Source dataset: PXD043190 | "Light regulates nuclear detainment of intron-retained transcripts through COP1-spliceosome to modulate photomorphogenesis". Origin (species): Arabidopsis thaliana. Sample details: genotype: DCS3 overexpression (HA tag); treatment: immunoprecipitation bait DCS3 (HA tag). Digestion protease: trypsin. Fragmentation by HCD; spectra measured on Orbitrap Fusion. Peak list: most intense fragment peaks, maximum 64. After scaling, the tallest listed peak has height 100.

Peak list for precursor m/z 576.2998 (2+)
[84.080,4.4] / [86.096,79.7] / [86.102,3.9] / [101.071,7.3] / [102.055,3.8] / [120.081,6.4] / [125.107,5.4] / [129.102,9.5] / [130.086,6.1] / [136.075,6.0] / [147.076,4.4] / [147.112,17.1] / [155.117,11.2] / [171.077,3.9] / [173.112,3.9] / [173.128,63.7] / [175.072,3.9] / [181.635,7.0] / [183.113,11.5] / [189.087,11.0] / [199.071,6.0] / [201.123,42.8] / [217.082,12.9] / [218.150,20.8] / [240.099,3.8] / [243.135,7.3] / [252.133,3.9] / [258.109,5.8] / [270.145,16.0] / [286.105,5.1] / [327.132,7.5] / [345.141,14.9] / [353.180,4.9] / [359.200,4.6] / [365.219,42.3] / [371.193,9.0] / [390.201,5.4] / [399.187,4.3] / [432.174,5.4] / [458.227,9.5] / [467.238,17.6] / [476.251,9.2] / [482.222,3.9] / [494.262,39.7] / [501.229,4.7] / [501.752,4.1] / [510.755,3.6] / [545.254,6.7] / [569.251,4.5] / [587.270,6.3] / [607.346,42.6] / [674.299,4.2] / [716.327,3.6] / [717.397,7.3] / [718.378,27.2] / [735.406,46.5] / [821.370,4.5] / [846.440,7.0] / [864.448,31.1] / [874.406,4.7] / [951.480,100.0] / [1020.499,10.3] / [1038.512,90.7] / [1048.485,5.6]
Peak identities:
147.112 y1 +K
218.150 y2 +A
365.219 y3 +F
494.262 y4 +E
607.346 y5 +L
735.406 y6 +Q
864.448 y7 +E
951.480 y8 +S
1038.512 y9 +S
201.123 b2 +LS
545.254 b5 +SEQ
129.102 y1-H2O
130.086 y1-NH3
476.251 y4-H2O
717.397 y6-H2O
718.378 y6-NH3
359.200 y6-H2O++
846.440 y7-H2O
467.238 y8-H2O++
1020.499 y9-H2O
510.755 y9-H2O++
183.113 b2-H2O
270.145 b3-H2O
399.187 b4-H2O
173.128 a2
147.076 internal-SS-CO
175.072 internal-SS
189.087 internal-SE-CO
199.071 internal-SE-H2O
217.082 internal-SE
240.099 internal-EQ-H2O
243.135 internal-LE
258.109 internal-EQ
327.132 internal-SEQ-H2O
345.141 internal-SEQ
353.180 internal-EQL-H2O
371.193 internal-EQL
390.201 internal-LEF
432.174 internal-SSEQ
458.227 internal-SEQL
84.080 imm. K-NH3
86.096 imm. L/I
101.071 imm. Q
102.055 imm. E
120.081 imm. F
Shortlist:
1. LSSEQLEFAK, probability 99%
Chemical formula: C51H82N12O18
Theoretical neutral mass: 1150.5870 Da
Share of listed intensity explained: 90%
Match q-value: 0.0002
Neutral mass: 1150.585 Da